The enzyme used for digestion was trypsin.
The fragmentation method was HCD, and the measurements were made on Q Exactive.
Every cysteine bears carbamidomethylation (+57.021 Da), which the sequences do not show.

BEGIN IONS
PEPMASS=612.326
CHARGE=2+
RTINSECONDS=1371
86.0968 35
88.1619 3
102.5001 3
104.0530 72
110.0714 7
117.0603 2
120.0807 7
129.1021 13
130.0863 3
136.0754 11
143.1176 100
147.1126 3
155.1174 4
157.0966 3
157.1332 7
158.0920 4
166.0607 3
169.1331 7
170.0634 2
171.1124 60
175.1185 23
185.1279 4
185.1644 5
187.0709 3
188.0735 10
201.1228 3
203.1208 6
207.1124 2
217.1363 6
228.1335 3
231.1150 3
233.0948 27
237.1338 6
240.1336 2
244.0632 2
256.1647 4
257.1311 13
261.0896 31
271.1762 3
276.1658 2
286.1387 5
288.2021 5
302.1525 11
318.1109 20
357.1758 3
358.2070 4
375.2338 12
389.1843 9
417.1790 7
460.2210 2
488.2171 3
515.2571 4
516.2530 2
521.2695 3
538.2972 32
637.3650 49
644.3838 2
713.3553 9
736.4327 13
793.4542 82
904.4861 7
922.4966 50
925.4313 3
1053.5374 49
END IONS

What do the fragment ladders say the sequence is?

The 2+ precursor at m/z 612.326 corresponds to a neutral mass of 1222.637 Da.

From a start of water plus a proton (19.018), the y ions read from the C-terminal end:
y1 175.1185: +156.1007 = R
y2 288.2021: +113.0836 = L/I
y3 375.2338: +87.0317 = S
y4 538.2972: +163.0634 = Y
y5 637.3650: +99.0678 = V
y6 736.4327: +99.0677 = V
y7 793.4542: +57.0215 = G
y8 922.4966: +129.0424 = E
y9 1053.5374: +131.0408 = M
From the last y ion to the whole peptide (MH+): 170.11 = tentatively A + V, or G + L/I, order unknown

From the N-terminus, the b series, with one proton (1.007) as its origin:
b2 171.1124: +170.1051 = tentatively A + V, or G + L/I, order unknown
b3 302.1525: +131.0401 = M
b 488.2171: +186.0646 = tentatively W, or A + D, or E + G, order unknown

These singly charged ions give only part of the sequence: [170.1051]MEGVVYSLR. Mass does not tell L from I, so L stands for either.

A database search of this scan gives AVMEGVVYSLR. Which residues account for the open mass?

AV weighs 170.106, for the gap of 170.1051.
The peptide's calculated mass is 1222.638 Da.

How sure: 99%
Identified fragments:
- 86.0968: imm(L/I)
- 104.0530: imm(M)
- 129.1021: internal GV-CO
- 136.0754: imm(Y)
- 143.1176: a2
- 157.0966: internal GV
- 158.0920: y1-NH3
- 171.1124: b2
- 175.1185: y1
- 187.0709: internal EG
- 201.1228: internal SL
- 203.1208: internal VM-CO
- 231.1150: internal VM
- 233.0948: internal ME-CO
- 256.1647: internal GVV
- 261.0896: internal ME
- 271.1762: y2-NH3
- 286.1387: internal EGV
- 288.2021: y2
- 302.1525: b3
- 318.1109: internal MEG
- 358.2070: y3-NH3
- 375.2338: y3
- 417.1790: internal VMEG
- 460.2210: a5
- 488.2171: b5
- 521.2695: y4-NH3
- 538.2972: y4
- 637.3650: y5
- 736.4327: y6
- 793.4542: y7
- 904.4861: y8-H2O
- 922.4966: y8
- 1053.5374: y9